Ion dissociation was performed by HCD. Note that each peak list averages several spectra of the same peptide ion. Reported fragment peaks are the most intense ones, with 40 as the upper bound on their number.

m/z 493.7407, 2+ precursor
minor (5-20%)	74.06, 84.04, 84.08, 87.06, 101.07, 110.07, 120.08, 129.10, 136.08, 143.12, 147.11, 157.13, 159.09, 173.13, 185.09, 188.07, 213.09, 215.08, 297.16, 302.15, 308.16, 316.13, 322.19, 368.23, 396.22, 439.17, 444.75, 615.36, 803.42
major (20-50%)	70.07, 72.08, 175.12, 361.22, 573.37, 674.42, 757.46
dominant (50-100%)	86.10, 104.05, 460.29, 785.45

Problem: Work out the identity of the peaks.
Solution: 175.12 y1 +R, 361.22 y3 +SV, 460.29 y4 +V, 573.37 y5 +I, 674.42 y6 +T, 757.46 y7-H3PO4, 215.08 b2-H3PO4, 316.13 b3-H3PO4, 444.75 p-H3PO4(2+), 72.08 immonium V, 74.06 immonium T, 86.10 immonium L/I, 104.05 immonium M

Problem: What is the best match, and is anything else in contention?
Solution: MT[+79.9663]TIVSVR
ID confidence: near certain, 99%

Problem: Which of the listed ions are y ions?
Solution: y1, y3, y4, y5 and y6.

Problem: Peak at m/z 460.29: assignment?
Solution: m/z 460.29 is y4: the last 4 residues (VSVR), charge 1+.